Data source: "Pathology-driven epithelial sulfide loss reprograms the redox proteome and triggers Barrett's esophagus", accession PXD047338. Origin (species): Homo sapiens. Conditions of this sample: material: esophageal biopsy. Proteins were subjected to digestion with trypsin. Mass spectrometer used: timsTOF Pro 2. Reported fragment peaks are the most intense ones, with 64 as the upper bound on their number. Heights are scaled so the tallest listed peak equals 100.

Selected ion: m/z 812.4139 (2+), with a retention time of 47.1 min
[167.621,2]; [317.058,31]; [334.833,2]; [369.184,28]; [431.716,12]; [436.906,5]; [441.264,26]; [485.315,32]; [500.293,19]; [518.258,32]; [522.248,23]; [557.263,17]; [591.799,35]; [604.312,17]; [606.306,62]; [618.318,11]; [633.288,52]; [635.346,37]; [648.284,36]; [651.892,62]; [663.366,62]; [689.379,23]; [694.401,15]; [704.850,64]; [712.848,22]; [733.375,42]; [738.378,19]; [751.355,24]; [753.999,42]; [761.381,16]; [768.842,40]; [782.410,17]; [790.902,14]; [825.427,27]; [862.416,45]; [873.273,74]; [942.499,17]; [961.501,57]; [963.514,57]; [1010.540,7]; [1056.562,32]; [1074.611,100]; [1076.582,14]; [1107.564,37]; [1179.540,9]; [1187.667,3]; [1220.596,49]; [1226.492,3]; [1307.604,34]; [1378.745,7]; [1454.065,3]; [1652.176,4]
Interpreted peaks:
518.258 y4
633.288 y5
761.381 y6
862.416 y7
431.716 y7++
961.501 y8
1187.667 y10
733.375 y12++
1220.596 b11
1056.562 y9-H2O
441.264 internal DILV
Sequence: GTYDILVTKDNQTR
Confidence in the match: confident
PTMs: none
Chemical formula: C69H114N20O25
Theoretical neutral mass: 1622.8264 Da
Matched intensity: 24%
Backbone bonds with an ion: 8 of 13
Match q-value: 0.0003
Protein: cAMP-dependent protein kinase type II-alpha regulatory subunit (PRKAR2A, P13861)
Position in protein: 182-195
Neutral mass: 1622.813 Da
Order not shown by the fragments: G1-T2, Y3-D4, Q12-R14